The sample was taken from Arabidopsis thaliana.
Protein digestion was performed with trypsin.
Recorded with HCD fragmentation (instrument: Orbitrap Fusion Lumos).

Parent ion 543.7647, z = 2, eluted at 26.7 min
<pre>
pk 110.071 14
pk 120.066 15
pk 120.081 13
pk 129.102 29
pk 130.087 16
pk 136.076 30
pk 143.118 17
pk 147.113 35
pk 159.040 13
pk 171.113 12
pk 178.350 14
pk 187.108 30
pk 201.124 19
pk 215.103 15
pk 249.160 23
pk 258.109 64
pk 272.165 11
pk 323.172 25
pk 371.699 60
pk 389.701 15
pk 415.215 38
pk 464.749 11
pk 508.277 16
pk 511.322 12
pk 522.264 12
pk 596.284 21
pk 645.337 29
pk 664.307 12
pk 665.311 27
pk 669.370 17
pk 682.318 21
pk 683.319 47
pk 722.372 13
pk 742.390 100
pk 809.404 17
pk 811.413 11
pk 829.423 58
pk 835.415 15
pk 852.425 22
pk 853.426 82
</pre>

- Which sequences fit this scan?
    (carb)-DVSPHDFVK (highly likely)

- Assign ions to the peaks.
  110.07: imm(H)
120.08: imm(F)
129.10: y1-H2O
130.09: y1-NH3
147.11: y1
159.04: b1
187.11: internal VS
258.11: b2
323.17: y5^2
371.70: y6^2
415.22: y7^2
464.75: y8^2
508.28: y4
596.28: internal PHDFV
645.34: y5
742.39: y6
811.41: y7-H2O
829.42: y7

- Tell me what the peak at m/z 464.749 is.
  That peak, m/z 464.749, is y8^2: the last 8 residues (VSPHDFVK), charge 2+.

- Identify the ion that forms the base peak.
  At m/z 742.390 the ion is y6, which denotes the last 6 residues (PHDFVK), charge 1+.

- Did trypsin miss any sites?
  No, none.